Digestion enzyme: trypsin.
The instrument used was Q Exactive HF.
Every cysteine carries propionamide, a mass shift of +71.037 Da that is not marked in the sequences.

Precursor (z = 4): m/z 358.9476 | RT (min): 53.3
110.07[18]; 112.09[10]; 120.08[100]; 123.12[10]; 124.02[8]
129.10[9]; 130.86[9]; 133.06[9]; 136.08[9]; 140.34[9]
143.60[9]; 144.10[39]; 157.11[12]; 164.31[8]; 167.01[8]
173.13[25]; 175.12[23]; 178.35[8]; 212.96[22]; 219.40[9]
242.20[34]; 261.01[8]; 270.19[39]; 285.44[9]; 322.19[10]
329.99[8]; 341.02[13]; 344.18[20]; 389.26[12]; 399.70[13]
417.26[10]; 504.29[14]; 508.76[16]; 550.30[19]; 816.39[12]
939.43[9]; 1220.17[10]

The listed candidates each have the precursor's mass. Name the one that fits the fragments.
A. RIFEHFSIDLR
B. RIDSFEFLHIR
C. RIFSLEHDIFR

Answer: C

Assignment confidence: firm
Labelled peaks: y1 (175.12); y2 (322.19); y4 (550.30); y5^2 (344.18); y6 (816.39); y8^2 (508.76); b2 (270.19); b3 (417.26); b4 (504.29); y1-18 (157.11); y6-18^2 (399.70); a2 (242.20); a3 (389.26); Imm-H (110.07); Imm-R-17 (112.09); Imm-F (120.08)